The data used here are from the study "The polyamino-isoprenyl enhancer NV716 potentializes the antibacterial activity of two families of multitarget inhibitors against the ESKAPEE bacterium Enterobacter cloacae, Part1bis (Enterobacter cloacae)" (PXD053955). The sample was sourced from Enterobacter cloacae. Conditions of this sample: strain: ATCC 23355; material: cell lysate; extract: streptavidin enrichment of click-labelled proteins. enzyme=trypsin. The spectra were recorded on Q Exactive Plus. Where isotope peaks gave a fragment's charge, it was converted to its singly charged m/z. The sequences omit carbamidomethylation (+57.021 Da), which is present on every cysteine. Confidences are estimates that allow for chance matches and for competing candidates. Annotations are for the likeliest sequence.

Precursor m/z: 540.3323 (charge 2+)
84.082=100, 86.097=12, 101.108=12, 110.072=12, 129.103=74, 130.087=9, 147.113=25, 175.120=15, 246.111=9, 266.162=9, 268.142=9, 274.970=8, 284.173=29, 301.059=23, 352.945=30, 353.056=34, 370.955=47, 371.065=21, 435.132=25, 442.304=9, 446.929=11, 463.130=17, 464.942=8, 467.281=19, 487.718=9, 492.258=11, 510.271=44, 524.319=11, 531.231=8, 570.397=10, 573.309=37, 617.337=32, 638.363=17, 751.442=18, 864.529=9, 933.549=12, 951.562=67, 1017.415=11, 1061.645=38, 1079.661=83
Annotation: 84.082 -> K-NH3 immonium, 86.097 -> L/I immonium, 101.108 -> a1, 110.072 -> H immonium, 129.103 -> y1-H2O, 130.087 -> y1-NH3, 147.113 -> y1, 266.162 -> y2-H2O, 284.173 -> y2, 442.304 -> b4, 467.281 -> b8²⁺, 492.258 -> y4-H2O, 510.271 -> y4, 570.397 -> b5, 638.363 -> y5, 751.442 -> y6, 864.529 -> y7, 933.549 -> b8, 951.562 -> y8, 1079.661 -> precursor
Candidate peptides:
1) KSLLKPEHK, 0.99
PTMs: none
Formula: C49H86N14O13
Monoisotopic mass: 1078.6499 Da
Cleavages seen: 7 of 8
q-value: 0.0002
Taxon: Enterobacter cloacae
Measured neutral mass: 1078.650 Da
Order not shown by the fragments: P6-E7